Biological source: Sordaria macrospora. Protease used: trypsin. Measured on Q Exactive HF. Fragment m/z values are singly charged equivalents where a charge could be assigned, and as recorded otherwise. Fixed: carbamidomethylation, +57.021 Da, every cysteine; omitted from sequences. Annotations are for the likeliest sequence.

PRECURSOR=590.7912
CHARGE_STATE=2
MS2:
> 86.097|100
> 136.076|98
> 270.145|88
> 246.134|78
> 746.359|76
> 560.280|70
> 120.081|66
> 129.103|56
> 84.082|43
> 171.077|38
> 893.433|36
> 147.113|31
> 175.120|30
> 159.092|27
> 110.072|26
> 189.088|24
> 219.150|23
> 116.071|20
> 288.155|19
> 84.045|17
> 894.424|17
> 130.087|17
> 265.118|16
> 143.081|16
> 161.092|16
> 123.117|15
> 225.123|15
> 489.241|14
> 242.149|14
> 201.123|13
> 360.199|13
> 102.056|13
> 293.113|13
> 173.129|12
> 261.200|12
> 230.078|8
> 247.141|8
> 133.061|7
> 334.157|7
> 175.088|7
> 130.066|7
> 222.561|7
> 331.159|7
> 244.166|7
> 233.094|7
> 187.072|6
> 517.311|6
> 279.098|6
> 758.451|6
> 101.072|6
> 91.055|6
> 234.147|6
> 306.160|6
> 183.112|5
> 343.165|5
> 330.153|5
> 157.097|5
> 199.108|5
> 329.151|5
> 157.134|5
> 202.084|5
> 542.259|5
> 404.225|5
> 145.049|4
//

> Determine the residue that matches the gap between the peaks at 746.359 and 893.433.
Subtraction gives 147.074, which matches the residue mass of phenylalanine (F) (147.068).

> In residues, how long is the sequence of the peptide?
Its length is 10 residues.

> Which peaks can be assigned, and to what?
175.120 = y1; 360.199 = y3; 489.241 = y4; 560.280 = y5; 746.359 = y6; 893.433 = y7; 189.088 = b2; 288.155 = b3; 171.077 = b2-H2O; 270.145 = b3-H2O; 161.092 = a2; 84.045 = Imm-E-H2O; 102.056 = Imm-E; 120.081 = Imm-F; 159.092 = Imm-W

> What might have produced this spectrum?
{"STVFWAENAR": "99%"}